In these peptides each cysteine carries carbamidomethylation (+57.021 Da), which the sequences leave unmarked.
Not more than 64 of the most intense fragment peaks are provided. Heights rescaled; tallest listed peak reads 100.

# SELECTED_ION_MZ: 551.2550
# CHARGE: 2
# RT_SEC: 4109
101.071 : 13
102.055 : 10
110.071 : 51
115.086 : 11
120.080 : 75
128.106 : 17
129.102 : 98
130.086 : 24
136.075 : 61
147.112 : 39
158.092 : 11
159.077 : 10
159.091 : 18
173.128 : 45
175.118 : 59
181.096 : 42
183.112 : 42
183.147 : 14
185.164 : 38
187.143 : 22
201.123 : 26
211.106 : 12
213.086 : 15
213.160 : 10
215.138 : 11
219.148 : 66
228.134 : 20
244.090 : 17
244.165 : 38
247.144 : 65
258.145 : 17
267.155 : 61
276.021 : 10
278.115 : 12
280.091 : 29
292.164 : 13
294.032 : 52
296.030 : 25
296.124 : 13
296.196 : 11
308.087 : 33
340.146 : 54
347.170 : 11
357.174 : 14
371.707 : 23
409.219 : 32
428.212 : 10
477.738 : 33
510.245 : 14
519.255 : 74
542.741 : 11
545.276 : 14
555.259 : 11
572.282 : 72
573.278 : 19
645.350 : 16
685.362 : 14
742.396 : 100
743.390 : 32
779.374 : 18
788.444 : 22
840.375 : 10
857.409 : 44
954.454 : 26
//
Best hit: M[Oxidation]PN[Deamidated]GLYSFR
Conf.: 99%
Close rivals: none in contention
Modified residues: oxidation on M1 and deamidation on N3 | Monoisotopic mass: 1100.4961 Da | Mass error: -0.6 ppm | Intensity explained: 36% | Backbone bonds with an ion: 7 of 8 | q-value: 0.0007 | Neutral mass: 1100.495 Da
Peaks accounted for:
y1 175.118
y3 409.219
y4 572.282
y5 685.362
y6 742.396
y7 857.409
y8 954.454
y8^2 477.738
y1-NH3 158.092
y4-NH3 555.259
y7-NH3 840.375
b2-CH4SO 181.096
b3-CH4SO 296.124
parent-CH4SO^2 519.255
parent-NH3^2 542.741
imm(F) 120.080
imm(Y) 136.075

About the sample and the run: The digesting enzyme was trypsin. Acquisition: HCD on Q Exactive.